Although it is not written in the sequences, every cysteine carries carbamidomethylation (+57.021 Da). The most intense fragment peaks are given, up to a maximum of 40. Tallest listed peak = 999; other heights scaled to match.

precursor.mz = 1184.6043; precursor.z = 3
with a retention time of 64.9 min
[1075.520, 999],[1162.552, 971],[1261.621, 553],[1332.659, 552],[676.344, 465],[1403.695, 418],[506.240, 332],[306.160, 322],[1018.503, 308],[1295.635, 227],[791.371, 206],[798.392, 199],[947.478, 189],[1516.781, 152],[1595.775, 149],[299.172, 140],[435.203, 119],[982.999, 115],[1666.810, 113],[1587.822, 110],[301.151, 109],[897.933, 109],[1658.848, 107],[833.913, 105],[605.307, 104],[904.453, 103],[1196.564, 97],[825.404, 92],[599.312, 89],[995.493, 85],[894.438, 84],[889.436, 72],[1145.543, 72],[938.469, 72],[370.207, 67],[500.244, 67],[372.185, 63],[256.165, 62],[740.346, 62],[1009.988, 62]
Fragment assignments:
306.160,y_2
435.203,y_3
506.240,y_4
605.307,y_5
676.344,y_6
791.371,y_7
904.453,y_8
1018.503,y_9
1075.520,y_10
1162.552,y_11
1261.621,y_12
1332.659,y_13
1403.695,y_14
1516.781,y_15
1587.822,y_16
1658.848,y_17
599.312,b_6
894.438,b_9
995.493,b_10
1196.564,b_12
1295.635,b_13
1595.775,b_16
798.392,b_16^2
1666.810,b_17
833.913,b_17^2
897.933,b_18^2
947.478,b_19^2
982.999,b_20^2
740.346,b_15-NH3^2
825.404,b_17-NH3^2
889.436,b_18-NH3^2
938.469,b_19-H2O^2
1009.988,b_21-NH3^2
256.165,int AAL
299.172,int VAQ
301.151,int SNV
370.207,int AQVA
372.185,int SNVA
Hits: {"AATNLQSHATSNVSNVAQVAALAAVSGNLDAVAEMR": "99%"}
Modified residues: none
Precursor error: +3.2 ppm
Matched intensity: 98%

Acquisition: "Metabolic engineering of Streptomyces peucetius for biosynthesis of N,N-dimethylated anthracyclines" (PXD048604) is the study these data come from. Sample from Streptomyces peucetius subsp. caesius. Digested with trypsin. MS instrument: Q Exactive HF | fragmentation: HCD.